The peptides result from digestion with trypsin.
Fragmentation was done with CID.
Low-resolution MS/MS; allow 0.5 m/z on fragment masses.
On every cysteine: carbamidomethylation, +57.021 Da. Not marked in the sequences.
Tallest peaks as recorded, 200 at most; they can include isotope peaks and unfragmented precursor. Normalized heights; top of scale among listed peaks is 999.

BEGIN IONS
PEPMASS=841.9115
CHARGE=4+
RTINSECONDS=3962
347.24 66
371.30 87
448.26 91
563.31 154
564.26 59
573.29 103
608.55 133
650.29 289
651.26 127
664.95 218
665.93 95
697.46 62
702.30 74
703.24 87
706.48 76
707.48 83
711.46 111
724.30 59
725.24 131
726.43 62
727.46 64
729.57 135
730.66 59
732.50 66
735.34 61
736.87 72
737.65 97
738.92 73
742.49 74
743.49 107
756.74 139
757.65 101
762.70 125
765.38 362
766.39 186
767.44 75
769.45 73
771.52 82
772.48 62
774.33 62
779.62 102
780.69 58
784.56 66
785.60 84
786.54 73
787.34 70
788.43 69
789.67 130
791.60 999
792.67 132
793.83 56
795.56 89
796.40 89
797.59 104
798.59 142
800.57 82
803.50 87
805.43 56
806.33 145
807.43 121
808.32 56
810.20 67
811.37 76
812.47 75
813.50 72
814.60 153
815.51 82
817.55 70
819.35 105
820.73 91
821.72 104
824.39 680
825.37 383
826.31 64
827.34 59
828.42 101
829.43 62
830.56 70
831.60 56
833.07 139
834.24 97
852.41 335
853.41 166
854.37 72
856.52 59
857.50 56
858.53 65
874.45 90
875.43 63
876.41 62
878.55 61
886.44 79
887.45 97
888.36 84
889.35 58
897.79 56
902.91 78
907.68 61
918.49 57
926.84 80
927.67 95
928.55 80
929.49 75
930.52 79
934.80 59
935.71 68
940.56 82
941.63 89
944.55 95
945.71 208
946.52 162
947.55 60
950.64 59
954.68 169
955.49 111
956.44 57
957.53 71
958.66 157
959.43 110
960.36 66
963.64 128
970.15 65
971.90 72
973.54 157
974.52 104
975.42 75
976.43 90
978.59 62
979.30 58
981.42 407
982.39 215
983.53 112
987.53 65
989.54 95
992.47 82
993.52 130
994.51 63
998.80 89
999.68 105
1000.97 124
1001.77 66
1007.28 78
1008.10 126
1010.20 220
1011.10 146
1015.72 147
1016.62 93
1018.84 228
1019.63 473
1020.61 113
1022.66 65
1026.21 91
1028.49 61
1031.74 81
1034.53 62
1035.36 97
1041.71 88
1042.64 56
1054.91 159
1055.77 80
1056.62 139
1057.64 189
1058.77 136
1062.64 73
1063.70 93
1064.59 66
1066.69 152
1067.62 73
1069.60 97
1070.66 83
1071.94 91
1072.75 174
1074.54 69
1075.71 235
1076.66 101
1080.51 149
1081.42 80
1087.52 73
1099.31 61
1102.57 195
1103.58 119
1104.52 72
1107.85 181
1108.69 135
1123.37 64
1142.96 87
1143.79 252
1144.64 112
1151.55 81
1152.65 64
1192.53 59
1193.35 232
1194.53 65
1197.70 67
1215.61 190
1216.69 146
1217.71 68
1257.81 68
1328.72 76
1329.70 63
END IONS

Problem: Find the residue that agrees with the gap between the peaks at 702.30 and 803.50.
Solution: The two peaks differ by 101.20; this matches threonine (T), residue mass 101.05.

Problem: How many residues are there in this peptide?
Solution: A total of 32 residues.

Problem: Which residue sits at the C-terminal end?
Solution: Arginine [R].

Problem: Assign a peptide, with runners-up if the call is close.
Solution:
1. SALVAMETAVELLEDSQELLAAVESDSDTTAR (99%)

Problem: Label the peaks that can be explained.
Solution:
- 347.24: y3
- 371.30: b4
- 448.26: y4
- 563.31: y5
- 564.26: y5 iso1
- 573.29: b6
- 650.29: y6
- 651.26: y6 iso1
- 702.30: b7
- 765.38: y7
- 766.39: y7 iso1
- 803.50: b8
- 852.41: y8
- 874.45: b9
- 875.43: b9 iso1
- 954.68: y18^2
- 973.54: b10
- 974.52: b10 iso1
- 981.42: y9
- 982.39: y9 iso1
- 1015.72: b19^2
- 1075.71: y20^2
- 1080.51: y10
- 1081.42: y10 iso1
- 1102.57: b11
- 1103.58: b11 iso1
- 1151.55: y11
- 1152.65: y11 iso1
- 1215.61: b12
- 1216.69: b12 iso1
- 1328.72: b13
- 1329.70: b13 iso1

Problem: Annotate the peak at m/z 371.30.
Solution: Identity of m/z 371.30: b4 - the first 4 residues (SALV), charge 1+.

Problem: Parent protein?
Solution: Uncharacterized protein (CHLRE_02g143650v5, A0A2K3E3Z3), residues 406 to 437.